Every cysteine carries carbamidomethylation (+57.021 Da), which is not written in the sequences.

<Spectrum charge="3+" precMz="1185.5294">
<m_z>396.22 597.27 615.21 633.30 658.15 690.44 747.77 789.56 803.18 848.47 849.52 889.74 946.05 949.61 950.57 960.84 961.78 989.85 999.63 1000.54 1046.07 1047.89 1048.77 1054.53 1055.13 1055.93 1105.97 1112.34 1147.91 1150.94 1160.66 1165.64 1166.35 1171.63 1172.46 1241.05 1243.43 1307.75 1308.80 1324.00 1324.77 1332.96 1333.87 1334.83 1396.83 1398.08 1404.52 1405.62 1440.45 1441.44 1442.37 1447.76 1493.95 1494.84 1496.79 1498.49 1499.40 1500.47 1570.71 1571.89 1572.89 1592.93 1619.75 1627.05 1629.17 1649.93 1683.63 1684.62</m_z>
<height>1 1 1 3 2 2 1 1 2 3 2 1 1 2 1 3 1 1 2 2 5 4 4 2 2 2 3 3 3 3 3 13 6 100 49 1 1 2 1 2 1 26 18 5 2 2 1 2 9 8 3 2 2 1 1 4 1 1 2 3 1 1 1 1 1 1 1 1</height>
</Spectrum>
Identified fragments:
1332.96 y23^2
1440.45 y25^2
1047.89 y27^3
960.84 y25^3
1147.91 y20^2
1112.34 y19^2
1054.53 y18^2
658.15 b6-18
Assignment: (carb)-PTGDFDSKPSWADQVEEEGEDDKCVTSELLK
Est. probability: 0.30
Other contenders: PTGDFDSK(carb)PSWADQVEEEGEDDKCVTSELLK (prob. 0.05); another sequence or form (prob. 0.65)
Measured neutral mass: 3553.566 Da

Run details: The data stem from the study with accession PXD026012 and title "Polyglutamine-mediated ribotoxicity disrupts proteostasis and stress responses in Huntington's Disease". The study covers Homo sapiens and Mus musculus. Proteolytic enzyme: trypsin. Fragment m/z values are accurate only to about 0.5.